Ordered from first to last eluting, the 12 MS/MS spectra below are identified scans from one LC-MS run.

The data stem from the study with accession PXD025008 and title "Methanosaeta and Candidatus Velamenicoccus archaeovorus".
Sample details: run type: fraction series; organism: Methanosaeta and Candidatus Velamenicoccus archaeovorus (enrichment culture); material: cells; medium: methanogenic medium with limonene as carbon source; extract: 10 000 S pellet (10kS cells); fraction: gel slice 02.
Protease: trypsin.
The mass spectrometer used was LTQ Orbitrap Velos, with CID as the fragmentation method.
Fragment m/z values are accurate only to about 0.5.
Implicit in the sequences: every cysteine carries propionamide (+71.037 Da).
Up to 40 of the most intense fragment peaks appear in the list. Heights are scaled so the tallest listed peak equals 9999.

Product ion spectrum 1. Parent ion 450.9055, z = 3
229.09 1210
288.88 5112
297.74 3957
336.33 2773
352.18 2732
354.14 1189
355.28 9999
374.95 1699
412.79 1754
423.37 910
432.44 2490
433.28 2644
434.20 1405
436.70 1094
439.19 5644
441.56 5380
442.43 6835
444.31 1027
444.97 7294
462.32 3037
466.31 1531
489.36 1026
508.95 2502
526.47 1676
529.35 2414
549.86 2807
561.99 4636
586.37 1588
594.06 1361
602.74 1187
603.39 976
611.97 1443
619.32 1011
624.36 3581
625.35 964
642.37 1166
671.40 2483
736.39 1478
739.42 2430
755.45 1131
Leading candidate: EVAKVDDQYRK (prob. 0.99)
Modifications: none | Monoisotopic mass: 1349.6939 Da | Backbone bonds with an ion: 7 of 10 | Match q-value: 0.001 | Neutral mass: 1349.695 Da
Peak assignments: 229.09: b2, 297.74: y4^2, 355.28: y5^2, 412.79: y6^2, 444.97: parent-H2O^3, 462.32: y7^2, 466.31: y3, 526.47: y8^2, 561.99: y9^2, 642.37: b6

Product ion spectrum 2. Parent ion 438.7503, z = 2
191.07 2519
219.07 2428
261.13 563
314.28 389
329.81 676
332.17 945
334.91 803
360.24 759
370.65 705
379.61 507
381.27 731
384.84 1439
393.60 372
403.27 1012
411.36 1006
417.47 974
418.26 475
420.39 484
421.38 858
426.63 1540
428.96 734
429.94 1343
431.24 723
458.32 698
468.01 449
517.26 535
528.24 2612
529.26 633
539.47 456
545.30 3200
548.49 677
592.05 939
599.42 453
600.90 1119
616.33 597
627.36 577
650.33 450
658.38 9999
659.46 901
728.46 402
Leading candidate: AFLNAVNK (prob. 0.99)
Modifications: none | Monoisotopic mass: 875.4865 Da | Backbone bonds with an ion: 6 of 7 | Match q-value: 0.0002 | Neutral mass: 875.486 Da
Peak assignments: 191.07: a2, 219.07: b2, 261.13: y2, 314.28: b3-H2O, 329.81: y6^2, 332.17: b3, 360.24: y3, 403.27: y7^2, 429.94: parent-H2O^2, 431.24: y4, 517.26: b5, 528.24: y5-NH3, 529.26: y5-NH3+i, 545.30: y5, 616.33: b6, 658.38: y6, 659.46: y6+i

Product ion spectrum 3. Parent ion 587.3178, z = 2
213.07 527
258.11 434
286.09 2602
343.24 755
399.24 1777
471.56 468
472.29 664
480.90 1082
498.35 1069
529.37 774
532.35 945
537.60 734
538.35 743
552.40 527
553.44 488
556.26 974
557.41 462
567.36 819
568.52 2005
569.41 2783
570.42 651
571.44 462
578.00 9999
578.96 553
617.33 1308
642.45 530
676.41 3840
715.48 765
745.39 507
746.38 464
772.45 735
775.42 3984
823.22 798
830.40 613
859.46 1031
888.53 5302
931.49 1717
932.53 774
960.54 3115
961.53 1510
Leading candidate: VWIVSGPSGSGK (prob. 0.90)
Modifications: none | Monoisotopic mass: 1172.6190 Da | Backbone bonds with an ion: 4 of 11 | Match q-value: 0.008 | Neutral mass: 1172.621 Da
Peak assignments: 258.11: a2, 286.09: b2 or y7-H2O^2, 399.24: b3, 498.35: b4, 532.35: y6, 567.36: b5-H2O, 578.00: parent-H2O^2, 642.45: b6, 676.41: y8, 775.42: y9, 888.53: y10

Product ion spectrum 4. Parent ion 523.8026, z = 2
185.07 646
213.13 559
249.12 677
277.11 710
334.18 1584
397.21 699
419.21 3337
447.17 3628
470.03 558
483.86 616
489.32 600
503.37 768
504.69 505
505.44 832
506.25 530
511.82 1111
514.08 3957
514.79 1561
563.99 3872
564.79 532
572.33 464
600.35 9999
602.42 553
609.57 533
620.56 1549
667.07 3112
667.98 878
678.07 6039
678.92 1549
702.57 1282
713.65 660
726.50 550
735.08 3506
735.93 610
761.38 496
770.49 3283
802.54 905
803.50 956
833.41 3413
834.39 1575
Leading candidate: LYGLPGATVR (prob. 0.90)
Modifications: none | Monoisotopic mass: 1045.5920 Da | Backbone bonds with an ion: 4 of 9 | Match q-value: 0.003 | Neutral mass: 1045.591 Da
Peak assignments: 249.12: a2, 277.11: b2, 334.18: b3, 447.17: b4, 503.37: y5, 514.79: parent-H2O^2, 600.35: y6, 770.49: y8

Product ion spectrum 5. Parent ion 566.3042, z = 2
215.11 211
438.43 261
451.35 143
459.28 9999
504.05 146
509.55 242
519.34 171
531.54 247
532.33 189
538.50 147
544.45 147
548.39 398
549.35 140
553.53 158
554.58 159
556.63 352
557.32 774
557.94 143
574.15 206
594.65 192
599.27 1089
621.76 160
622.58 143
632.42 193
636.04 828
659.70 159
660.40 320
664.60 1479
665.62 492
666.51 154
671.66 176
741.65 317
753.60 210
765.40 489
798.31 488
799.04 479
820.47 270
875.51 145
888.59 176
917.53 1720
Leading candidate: ITPGMLMAAAR (prob. 0.99)
Modifications: none | Monoisotopic mass: 1130.5940 Da | Backbone bonds with an ion: 2 of 10 | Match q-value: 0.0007 | Neutral mass: 1130.594 Da
Peak assignments: 215.11: b2, 459.28: y9^2, 557.32: parent-H2O^2, 820.47: y8, 917.53: y9

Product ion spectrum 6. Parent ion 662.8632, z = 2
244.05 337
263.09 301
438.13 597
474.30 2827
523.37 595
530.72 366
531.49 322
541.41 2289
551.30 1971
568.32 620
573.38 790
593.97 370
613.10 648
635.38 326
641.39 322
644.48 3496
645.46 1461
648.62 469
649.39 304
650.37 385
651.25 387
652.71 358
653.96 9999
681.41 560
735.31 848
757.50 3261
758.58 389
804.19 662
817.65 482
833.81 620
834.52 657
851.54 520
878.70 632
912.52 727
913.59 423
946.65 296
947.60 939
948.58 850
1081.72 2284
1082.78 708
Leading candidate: QDPNIIAVGEIR (prob. 0.90)
Modifications: none | Monoisotopic mass: 1323.7147 Da | Backbone bonds with an ion: 5 of 11 | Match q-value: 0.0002 | Neutral mass: 1323.712 Da
Peak assignments: 244.05: b2, 438.13: b4-NH3, 474.30: y4, 541.41: y10^2, 551.30: b5-NH3, 568.32: b5, 573.38: y5, 644.48: y6, 645.46: y6+i, 653.96: parent-H2O^2, 681.41: b6, 735.31: b7-NH3, 757.50: y7, 758.58: y7+i, 834.52: b8-NH3, 851.54: b8, 1081.72: y10, 1082.78: y10+i

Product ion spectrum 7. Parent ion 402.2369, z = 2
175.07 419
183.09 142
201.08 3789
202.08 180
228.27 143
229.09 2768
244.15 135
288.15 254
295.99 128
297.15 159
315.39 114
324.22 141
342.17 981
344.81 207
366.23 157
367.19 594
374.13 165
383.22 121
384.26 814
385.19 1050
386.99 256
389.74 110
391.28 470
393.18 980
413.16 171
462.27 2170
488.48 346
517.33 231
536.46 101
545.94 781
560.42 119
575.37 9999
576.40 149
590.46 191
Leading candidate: DIIAFPK (prob. 0.99)
Modifications: none | Monoisotopic mass: 802.4589 Da | Backbone bonds with an ion: 4 of 6 | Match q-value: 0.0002 | Neutral mass: 802.459 Da
Peak assignments: 201.08: a2, 229.09: b2, 288.15: y5^2, 342.17: b3, 344.81: y6^2, 385.19: a4, 391.28: y3, 393.18: parent-H2O^2, 462.27: y4, 575.37: y5, 576.40: y5+i

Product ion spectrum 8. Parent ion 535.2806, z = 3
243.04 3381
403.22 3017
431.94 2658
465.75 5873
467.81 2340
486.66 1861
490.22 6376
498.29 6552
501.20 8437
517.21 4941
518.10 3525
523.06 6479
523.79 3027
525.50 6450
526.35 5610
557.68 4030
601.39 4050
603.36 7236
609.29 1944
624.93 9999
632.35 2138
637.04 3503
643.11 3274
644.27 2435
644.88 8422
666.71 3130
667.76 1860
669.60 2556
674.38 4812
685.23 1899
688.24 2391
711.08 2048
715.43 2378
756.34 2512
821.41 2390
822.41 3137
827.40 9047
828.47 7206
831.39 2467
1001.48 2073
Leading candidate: TDSTQVAQVALSEVR (prob. 0.90)
Modifications: none | Monoisotopic mass: 1602.8213 Da | Backbone bonds with an ion: 7 of 14 | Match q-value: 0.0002 | Neutral mass: 1602.820 Da
Peak assignments: 403.22: y3, 465.75: b9^2, 486.66: y9^2, 490.22: y4, 501.20: b10^2, 557.68: b11^2, 601.39: b12^2, 603.36: y5, 632.35: b6, 674.38: y6, 685.23: b7-H2O or y13-H2O^2, 715.43: b14^2, 756.34: y7-NH3, 831.39: b8, 1001.48: b10

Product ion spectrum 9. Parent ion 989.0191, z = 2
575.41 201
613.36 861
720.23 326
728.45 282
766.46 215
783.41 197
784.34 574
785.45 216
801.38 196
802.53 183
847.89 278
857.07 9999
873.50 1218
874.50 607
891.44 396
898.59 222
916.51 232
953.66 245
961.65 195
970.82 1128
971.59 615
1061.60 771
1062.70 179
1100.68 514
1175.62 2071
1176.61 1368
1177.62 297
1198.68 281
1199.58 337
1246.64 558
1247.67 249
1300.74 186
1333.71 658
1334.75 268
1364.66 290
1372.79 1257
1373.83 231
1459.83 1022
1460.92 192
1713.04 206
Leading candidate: TYPGVSPTIAVYDPQGALK (prob. 0.90)
Modifications: none | Monoisotopic mass: 1976.0255 Da | Backbone bonds with an ion: 7 of 18 | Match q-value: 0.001 | Neutral mass: 1976.024 Da
Peak assignments: 613.36: y6, 728.45: y7, 857.07: y17^2, 873.50: y8-H2O, 891.44: y8, 898.59: b9-H2O, 916.51: b9, 1061.60: y10, 1062.70: y10+i, 1364.66: b13, 1372.79: y13, 1373.83: y13+i, 1459.83: y14, 1460.92: y14+i, 1713.04: y17

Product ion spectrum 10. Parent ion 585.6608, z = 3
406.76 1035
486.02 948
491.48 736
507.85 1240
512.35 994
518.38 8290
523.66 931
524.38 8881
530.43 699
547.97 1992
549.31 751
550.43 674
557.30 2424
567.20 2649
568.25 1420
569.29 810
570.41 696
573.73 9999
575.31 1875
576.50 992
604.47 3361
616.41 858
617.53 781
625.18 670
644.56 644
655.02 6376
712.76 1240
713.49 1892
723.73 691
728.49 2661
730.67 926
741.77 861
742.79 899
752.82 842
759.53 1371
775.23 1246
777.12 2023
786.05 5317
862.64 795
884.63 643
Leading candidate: AIPEIPIYVDSPLATR (prob. 0.90)
Modifications: none | Monoisotopic mass: 1753.9614 Da | Backbone bonds with an ion: 5 of 15 | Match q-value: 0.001 | Neutral mass: 1753.961 Da
Peak assignments: 524.38: b5, 557.30: y5, 616.41: y11^2, 644.56: y6, 759.53: y7, 786.05: y14^2

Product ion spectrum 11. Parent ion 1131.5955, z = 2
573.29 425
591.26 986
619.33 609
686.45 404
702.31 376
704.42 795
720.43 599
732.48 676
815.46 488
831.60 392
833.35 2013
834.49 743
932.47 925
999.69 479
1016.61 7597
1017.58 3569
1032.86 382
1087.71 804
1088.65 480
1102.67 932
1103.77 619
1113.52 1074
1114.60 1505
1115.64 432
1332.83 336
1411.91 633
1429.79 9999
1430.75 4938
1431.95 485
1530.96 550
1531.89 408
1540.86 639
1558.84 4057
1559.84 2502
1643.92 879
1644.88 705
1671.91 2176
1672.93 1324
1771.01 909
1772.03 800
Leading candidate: SGAYIVIEPTEGLTVIDVNSGK (prob. 0.99)
Modifications: none | Monoisotopic mass: 2261.1791 Da | Backbone bonds with an ion: 10 of 21 | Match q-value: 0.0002 | Neutral mass: 2261.176 Da
Peak assignments: 573.29: b6-H2O, 591.26: b6, 619.33: y6, 686.45: b7-H2O, 704.42: b7, 732.48: y7, 815.46: b8-H2O, 831.60: y8, 833.35: b8, 834.49: b8+i, 932.47: y9, 1102.67: y11, 1103.77: y11+i, 1332.83: y13, 1411.91: y14-H2O, 1429.79: y14, 1430.75: y14+i, 1530.96: b15, 1531.89: b15+i, 1540.86: y15-H2O, 1558.84: y15, 1559.84: y15+i, 1643.92: b16, 1644.88: b16+i, 1671.91: y16, 1672.93: y16+i, 1771.01: y17, 1772.03: y17+i

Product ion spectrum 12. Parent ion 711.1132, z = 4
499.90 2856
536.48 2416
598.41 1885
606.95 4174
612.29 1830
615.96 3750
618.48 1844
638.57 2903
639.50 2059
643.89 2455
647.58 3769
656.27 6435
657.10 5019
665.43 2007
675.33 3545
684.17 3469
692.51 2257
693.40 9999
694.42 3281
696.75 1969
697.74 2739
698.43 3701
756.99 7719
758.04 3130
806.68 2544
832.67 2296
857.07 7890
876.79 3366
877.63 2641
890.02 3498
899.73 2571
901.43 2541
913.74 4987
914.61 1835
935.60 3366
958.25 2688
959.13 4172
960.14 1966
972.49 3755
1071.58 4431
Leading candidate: AVGSSQNISTAITVINTIVADSM(+15.99)DYVR (prob. 0.90)
Modifications: oxidation on M23 | Monoisotopic mass: 2840.4226 Da | Backbone bonds with an ion: 7 of 26 | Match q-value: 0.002 | Neutral mass: 2840.424 Da
Peak assignments: 536.48: y9^2, 606.95: b13-H2O^2, 615.96: b13^2, 665.43: b14^2, 756.99: y13^2, 806.68: y14^2, 857.07: y15^2, 901.43: y7, 913.74: y16^2, 935.60: b19^2, 972.49: y8, 1071.58: y9